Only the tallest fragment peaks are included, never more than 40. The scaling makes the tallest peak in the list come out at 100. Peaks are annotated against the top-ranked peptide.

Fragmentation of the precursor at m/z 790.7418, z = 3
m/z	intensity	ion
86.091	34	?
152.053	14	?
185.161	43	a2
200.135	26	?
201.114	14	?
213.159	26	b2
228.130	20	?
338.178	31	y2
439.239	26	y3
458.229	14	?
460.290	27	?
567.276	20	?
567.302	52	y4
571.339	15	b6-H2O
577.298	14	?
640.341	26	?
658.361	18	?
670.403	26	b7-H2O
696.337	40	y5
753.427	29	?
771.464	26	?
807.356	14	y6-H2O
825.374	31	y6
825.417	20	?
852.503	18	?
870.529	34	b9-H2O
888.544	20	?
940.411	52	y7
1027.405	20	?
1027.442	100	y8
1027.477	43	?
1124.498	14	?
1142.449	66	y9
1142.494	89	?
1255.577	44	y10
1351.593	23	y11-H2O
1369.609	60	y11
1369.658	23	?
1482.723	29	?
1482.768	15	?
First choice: VIFGATVTVLNLDSDEEQTYR (confidence 0.90)
Modifications: none; Calculated mass: 2369.1751 Da; Precursor error: +12.0 ppm; Matched intensity: 54%; Bonds covered: 11 of 20; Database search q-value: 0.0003; From protein: Transcription elongation factor GreA (greA, P0A6W7); Protein's organism: Escherichia coli; Measured neutral mass: 2369.204 Da

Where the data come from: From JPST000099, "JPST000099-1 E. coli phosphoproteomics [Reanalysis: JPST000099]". Material from Escherichia coli was analysed. Sample details: extract: phosphopeptide enrichment. Digested with trypsin. Data were collected on TripleTOF 5600.